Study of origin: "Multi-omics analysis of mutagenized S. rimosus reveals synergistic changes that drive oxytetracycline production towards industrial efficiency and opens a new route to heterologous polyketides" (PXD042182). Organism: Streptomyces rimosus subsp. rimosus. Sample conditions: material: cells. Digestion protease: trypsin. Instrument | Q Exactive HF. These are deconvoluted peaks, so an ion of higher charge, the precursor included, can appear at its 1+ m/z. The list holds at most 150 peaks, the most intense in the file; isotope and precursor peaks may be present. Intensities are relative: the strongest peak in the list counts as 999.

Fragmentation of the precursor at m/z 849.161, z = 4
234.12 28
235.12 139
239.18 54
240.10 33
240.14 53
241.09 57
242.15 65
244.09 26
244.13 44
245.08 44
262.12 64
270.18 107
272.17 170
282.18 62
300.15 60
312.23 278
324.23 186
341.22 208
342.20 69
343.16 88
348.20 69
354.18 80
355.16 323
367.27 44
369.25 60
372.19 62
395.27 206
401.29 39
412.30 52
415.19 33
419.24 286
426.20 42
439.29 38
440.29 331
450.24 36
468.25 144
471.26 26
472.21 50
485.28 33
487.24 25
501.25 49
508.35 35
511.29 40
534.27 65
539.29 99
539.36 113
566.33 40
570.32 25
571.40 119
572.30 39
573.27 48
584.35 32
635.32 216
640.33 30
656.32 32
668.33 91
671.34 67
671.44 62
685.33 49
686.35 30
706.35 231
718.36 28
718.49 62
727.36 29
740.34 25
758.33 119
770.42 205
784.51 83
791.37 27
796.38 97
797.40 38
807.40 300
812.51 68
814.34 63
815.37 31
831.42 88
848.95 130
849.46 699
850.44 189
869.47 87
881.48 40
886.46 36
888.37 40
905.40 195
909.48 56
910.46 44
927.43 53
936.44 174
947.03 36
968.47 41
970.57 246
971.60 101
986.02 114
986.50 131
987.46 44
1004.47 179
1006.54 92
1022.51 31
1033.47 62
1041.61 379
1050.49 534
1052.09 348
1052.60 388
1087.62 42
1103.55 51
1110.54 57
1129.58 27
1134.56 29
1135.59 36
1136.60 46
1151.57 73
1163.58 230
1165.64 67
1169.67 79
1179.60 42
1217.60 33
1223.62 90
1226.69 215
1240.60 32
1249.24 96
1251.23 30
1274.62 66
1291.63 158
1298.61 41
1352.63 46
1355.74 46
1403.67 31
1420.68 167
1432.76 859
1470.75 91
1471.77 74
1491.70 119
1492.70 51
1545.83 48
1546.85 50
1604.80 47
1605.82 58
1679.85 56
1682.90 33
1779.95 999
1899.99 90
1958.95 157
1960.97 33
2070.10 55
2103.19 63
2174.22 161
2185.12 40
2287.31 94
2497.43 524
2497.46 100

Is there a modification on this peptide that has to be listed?
Nope.

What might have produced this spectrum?
NVEETGQFVVNFAPEQLAEQINETATDFPR, probability 99%

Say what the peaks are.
[(1050.49, "y9"), (355.16, "int. PEQ"), (807.40, "y7"), (419.24, "y3"), (706.35, "y6"), (1163.58, "y10"), (635.32, "y5"), (905.40, "b8"), (1004.47, "b9"), (936.44, "y8"), (272.17, "y2"), (1420.68, "y12"), (1291.63, "y11"), (1958.95, "y17"), (468.25, "int. PEQL"), (758.33, "b7"), (1491.70, "y13"), (539.29, "int. PEQLA"), (668.33, "int. PEQLAE"), (343.16, "b3"), (534.27, "y4"), (1033.47, "y9-NH3"), (1605.82, "y14 13C"), (1103.55, "b10"), (1492.70, "y13 13C"), (472.21, "b4"), (1604.80, "y14"), (888.37, "b8-NH3")]

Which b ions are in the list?
b3, b4, b7, b8, b9 and b10.

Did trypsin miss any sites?
None.